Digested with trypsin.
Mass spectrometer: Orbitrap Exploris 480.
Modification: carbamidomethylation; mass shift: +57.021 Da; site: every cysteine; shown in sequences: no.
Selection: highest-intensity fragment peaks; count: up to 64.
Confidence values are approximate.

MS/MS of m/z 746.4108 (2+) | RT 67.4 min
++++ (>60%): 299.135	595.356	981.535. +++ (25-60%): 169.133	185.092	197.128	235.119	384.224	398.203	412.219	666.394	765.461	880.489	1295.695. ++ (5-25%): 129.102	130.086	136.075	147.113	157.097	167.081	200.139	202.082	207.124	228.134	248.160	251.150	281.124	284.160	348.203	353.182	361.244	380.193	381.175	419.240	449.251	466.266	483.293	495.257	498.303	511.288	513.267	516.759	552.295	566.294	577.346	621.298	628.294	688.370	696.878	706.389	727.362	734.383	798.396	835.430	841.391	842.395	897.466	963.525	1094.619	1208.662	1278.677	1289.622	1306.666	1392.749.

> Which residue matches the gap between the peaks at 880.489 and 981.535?
The gap amounts to 101.046; the matching residue is threonine (T) at residue mass 101.048.

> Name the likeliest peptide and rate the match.
VPSNITDVAPHLTK
Posterior probability: 99%
Next best: none found

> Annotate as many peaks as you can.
{"y1-H2O": 129.102, "y1-NH3": 130.086, "y1": 147.113, "int. PS-CO": 157.097, "int. PS-H2O": 167.081, "a2": 169.133, "int. PS": 185.092, "b2": 197.128, "int. NI-CO": 200.139, "int. SN": 202.082, "int. PH-CO": 207.124, "int. NI": 228.134, "int. PH": 235.119, "y2": 248.160, "int. HL": 251.150, "int. PSN-H2O": 281.124, "b3": 284.160, "int. PSN": 299.135, "int. PHL": 348.203, "y3": 361.244, "b4-H2O": 380.193, "b4-NH3": 381.175, "b4": 398.203, "int. PSNI": 412.219, "int. APHL": 419.240, "int. PHLT": 449.251, "a5": 483.293, "y4": 498.303, "b5": 511.288, "int. PSNIT": 513.267, "b11++": 566.294, "y5-H2O": 577.346, "y5": 595.356, "int. PSNITD": 628.294, "y6": 666.394, "y13-NH3++": 688.370, "y13++": 696.878, "b7": 727.362, "y7": 765.461, "y8": 880.489, "b9": 897.466, "y9-H2O": 963.525, "y9": 981.535, "y10": 1094.619, "y11": 1208.662, "y12-NH3": 1278.677, "y12": 1295.695, "y13": 1392.749}

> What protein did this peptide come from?
Volume-regulated anion channel subunit LRRC8D (LRRC8D, Q7L1W4, Homo sapiens), residues 602 to 615 (other genes whose proteins hold it: 1).

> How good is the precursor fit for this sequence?
The expected m/z is 746.4119, making the error -1.5 ppm.

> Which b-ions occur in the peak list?
b2, b3, b4, b5, b7, b9 and b11.